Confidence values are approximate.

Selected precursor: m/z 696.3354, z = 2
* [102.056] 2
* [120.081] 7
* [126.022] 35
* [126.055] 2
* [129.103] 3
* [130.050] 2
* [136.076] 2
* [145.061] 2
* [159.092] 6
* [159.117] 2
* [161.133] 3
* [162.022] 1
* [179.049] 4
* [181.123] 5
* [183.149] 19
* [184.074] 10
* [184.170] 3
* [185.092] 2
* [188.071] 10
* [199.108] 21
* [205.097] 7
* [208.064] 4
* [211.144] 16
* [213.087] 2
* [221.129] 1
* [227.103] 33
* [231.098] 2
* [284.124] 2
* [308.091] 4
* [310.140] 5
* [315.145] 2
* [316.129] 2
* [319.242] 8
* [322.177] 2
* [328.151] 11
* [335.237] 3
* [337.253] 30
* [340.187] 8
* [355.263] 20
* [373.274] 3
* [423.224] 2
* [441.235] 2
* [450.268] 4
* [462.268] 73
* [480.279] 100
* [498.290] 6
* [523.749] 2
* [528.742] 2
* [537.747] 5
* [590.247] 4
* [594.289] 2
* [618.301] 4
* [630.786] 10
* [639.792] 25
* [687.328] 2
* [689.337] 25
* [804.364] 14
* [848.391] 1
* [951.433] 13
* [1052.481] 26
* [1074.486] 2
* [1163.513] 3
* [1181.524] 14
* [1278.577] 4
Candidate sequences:
1. LPETFDAREQW [99%]
Modified residues: none; Formula: C63H90N16O20; Precursor error: +3.2 ppm; Share of listed intensity explained: 36%; Bond coverage: 8 of 10; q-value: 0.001; Organism: Mus musculus; Measured neutral mass: 1390.656 Da
What each peak is: {"102.056": "imm E", "120.081": "imm F", "159.092": "imm W", "183.149": "a2", "205.097": "y1", "211.144": "b2", "310.140": "int PET-H2O", "315.145": "y2-H2O", "316.129": "y2-NH3", "322.177": "b3-H2O", "328.151": "int PET", "340.187": "b3", "423.224": "b4-H2O", "441.235": "b4", "590.247": "int PETFD", "594.289": "b10 2+", "618.301": "y4", "630.786": "y10-H2O 2+", "639.792": "y10 2+", "687.328": "precursor-H2O 2+", "689.337": "y5", "804.364": "y6", "951.433": "y7", "1052.481": "y8", "1163.513": "y9-H2O", "1181.524": "y9", "1278.577": "y10"}

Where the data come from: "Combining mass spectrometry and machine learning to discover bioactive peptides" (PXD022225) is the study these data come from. Species: Mus musculus. Peptidome map of seven metabolically active mouse tissues (liver, muscle, ileum, brain, pancreas, epididymal and subcutaneous fat) from four diabetes-research mouse groups: leptin receptor-deficient db/db versus db/+ on C57BL/KS, and C57BL/6J on low-fat versus high-fat diet, with 12 animals per group. The data were used to train a machine learning model that ranks candidate bioactive peptides, some of which were then tested for function. There was no protease digestion in this experiment. Fragmented by HCD.